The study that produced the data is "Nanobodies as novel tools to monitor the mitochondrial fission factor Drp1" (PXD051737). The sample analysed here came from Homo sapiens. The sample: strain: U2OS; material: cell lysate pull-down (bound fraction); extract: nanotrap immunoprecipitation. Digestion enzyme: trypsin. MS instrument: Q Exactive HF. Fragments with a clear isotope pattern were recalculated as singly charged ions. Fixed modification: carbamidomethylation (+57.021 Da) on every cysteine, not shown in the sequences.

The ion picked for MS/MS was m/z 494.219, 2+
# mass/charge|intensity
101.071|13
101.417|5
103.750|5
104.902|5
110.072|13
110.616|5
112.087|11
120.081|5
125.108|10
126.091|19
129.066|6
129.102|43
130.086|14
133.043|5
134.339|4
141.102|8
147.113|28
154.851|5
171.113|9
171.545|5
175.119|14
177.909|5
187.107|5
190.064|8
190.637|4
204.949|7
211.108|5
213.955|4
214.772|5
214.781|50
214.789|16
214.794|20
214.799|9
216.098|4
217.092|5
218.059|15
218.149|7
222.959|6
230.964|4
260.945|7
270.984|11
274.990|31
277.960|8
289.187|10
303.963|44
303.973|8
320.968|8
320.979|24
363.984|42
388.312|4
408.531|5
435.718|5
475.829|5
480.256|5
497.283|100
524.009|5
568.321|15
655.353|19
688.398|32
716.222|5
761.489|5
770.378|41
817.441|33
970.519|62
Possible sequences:
  GCDSAPGPAR: near certain
Mods: only the fixed ones | Molecular formula: C38H62N14O15S | Monoisotopic mass: 986.4240 Da | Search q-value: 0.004 | From protein: EZH inhibitory protein (EZHIP, Q86X51) | Location: 281-290 | Species: Homo sapiens | Precursor neutral mass: 986.423 Da | Order not fixed by the main ion series: G1-C2, P6-A9
Identified fragments: y1 +R 175.12; y5 497.28; y6 +A 568.32; y7 +S 655.35; y8 +D 770.38; b2 +GC 218.06; y5-NH3 480.26; a2 190.06; immonium R-NH3 112.09; immonium C(cam) 133.04